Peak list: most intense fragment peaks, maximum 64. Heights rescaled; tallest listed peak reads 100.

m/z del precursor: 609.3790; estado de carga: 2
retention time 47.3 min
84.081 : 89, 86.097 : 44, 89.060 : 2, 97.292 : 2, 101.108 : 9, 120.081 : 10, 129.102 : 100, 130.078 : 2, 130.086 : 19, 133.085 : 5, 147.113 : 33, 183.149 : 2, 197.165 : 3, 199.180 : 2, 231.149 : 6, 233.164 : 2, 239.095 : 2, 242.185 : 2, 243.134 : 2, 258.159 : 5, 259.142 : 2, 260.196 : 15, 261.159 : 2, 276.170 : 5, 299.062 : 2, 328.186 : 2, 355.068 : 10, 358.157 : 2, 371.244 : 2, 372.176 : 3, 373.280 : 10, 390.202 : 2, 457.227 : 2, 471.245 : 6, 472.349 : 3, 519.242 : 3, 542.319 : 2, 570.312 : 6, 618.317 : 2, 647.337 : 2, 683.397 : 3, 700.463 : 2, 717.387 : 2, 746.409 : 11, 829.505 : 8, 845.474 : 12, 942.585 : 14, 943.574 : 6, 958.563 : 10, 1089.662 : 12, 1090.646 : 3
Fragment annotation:
147.113: y1
260.196: y2
373.280: y3
472.349: y4
700.463: y6
829.505: y7
942.585: y8
1089.662: y9
276.170: b2
647.337: b5
746.409: b6
845.474: b7
958.563: b8
129.102: y1-H2O
130.086: y1-NH3
242.185: y2-H2O
258.159: b2-H2O
259.142: b2-NH3
371.244: b3-H2O
101.108: a1
233.164: int(FL-CO)
243.134: int(LE)
261.159: int(FL)
328.186: int(EVV)
372.176: int(LEE)
390.202: int(FLE)
457.227: int(EEVV)
471.245: int(LEEV)
519.242: int(FLEE)
84.081: K-NH3 immonium
86.097: L/I immonium
120.081: F immonium
First choice: KFLEEVVLLK (99%)
Modified residues: none | Monoisotopic mass: 1216.7431 Da | Matched intensity: 87% | Bond coverage: 9 of 9 | Source protein: Elongation factor Ts (tsf, B8GWS2) | Protein positions: 245-254 | Residues whose order the peaks leave open: none

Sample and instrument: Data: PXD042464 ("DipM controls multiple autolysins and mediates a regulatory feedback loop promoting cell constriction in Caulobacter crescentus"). The biological material was derived from Caulobacter vibrioides. Conditions of this sample: strain: NA1000 derivative; material: cells; extract: anti-FLAG co-immunoprecipitation after formaldehyde crosslinking. The protease used was trypsin. MS/MS on Q Exactive Plus, fragmentation by HCD.